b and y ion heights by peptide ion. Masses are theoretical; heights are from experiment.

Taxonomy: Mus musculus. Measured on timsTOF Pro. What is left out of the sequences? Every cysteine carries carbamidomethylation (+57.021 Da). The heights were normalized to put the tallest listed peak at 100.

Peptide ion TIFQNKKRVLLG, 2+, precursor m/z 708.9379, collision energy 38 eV
```text
557.377	100 [y5]
732.404	92 [b6]
490.266	87 [b4]
1055.668	71 [y9]
860.499	67 [b7]
604.309	47 [b5]
927.610	37 [y8]
813.567	27 [y7]
685.472	12 [y6]
```

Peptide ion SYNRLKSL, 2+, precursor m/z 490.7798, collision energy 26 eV
```text
730.457	100 [y6]
762.426	95 [b6]
634.331	50 [b5]
460.313	42 [y4]
893.520	41 [y7]
616.414	39 [y5]
347.229	38 [y3]
521.247	37 [b4]
849.458	20 [b7]
```

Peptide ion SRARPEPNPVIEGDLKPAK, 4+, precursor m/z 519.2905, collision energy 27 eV
```text
454.738	100 [b8++]
552.799	64 [b10++]
728.430	50 [y7]
857.473	43 [y8]
759.887	39 [b14++]
443.298	39 [y4]
609.341	37 [b11++]
503.265	36 [b9++]
485.782	33 [y9++]
970.557	33 [y9]
673.862	31 [b12++]
315.203	29 [y3]
364.719	27 [y7++]
349.191	24 [b6++]
556.382	24 [y5]
671.409	23 [y6]
397.717	20 [b7++]
1069.625	18 [y10]
535.316	13 [y10++]
908.470	10 [b8]
```